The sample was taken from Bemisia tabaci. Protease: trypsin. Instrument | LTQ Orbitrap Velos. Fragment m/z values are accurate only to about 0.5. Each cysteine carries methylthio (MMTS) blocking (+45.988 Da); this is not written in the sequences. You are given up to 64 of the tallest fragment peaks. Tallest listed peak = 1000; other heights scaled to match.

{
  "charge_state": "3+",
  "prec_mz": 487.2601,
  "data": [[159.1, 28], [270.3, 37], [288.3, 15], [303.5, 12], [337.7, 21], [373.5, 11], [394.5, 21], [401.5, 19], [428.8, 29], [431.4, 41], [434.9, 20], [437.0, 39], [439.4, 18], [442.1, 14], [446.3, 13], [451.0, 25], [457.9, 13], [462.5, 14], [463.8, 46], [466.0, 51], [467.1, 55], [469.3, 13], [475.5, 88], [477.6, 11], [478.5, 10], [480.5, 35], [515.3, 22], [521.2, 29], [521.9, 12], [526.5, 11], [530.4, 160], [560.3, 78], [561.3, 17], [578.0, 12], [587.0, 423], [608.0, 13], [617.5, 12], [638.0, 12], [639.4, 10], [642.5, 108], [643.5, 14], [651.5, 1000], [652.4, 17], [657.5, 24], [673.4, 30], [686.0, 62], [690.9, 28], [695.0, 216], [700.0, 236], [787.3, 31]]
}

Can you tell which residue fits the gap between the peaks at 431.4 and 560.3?
The gap comes to 128.9. The residue that fits is glutamate (E), residue mass 129.0.

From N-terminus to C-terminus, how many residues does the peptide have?
13 amino acid residues.

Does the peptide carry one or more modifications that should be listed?
None to report.

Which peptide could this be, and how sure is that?
ASEIEKELEQGVK - 99%

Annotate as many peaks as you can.
431.4 is y4 | 560.3 is y5 +E | 673.4 is y6 +L | 466.0 is y8(2+) +KE | 587.0 is y10(2+) +IE | 651.5 is y11(2+) +E | 695.0 is y12(2+) +S | 159.1 is b2 +AS | 787.3 is b7 | 515.3 is b9(2+) +LE | 657.5 is b12(2+) +QGV | 521.2 is y9-18(2+) | 642.5 is y11-18(2+) | 686.0 is y12-18(2+) | 530.4 is y9(2+) or b5 | 561.3 is y5 13C